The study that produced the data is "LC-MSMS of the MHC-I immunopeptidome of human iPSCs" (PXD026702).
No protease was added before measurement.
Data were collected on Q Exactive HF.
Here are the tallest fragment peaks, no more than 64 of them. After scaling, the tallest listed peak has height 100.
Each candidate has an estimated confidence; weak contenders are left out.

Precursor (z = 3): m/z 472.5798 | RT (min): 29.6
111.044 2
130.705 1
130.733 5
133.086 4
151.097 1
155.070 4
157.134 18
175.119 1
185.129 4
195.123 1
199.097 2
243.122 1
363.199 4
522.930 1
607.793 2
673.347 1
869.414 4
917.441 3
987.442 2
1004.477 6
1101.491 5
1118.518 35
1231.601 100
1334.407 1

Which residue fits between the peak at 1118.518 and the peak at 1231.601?
The gap equals 113.083 and corresponds to leucine or isoleucine (L/I), which has a residue mass of 113.084.

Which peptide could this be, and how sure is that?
{"AIINSGPREDSTR": "99%"}

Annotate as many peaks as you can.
{"y11": 1231.601, "y10": 1118.518, "a2": 157.134, "y9": 1004.477, "y10-NH3": 1101.491, "y3": 363.199, "b2": 185.129, "y8": 917.441, "y11-NH3++": 607.793, "y9-NH3": 987.442, "y1": 175.119}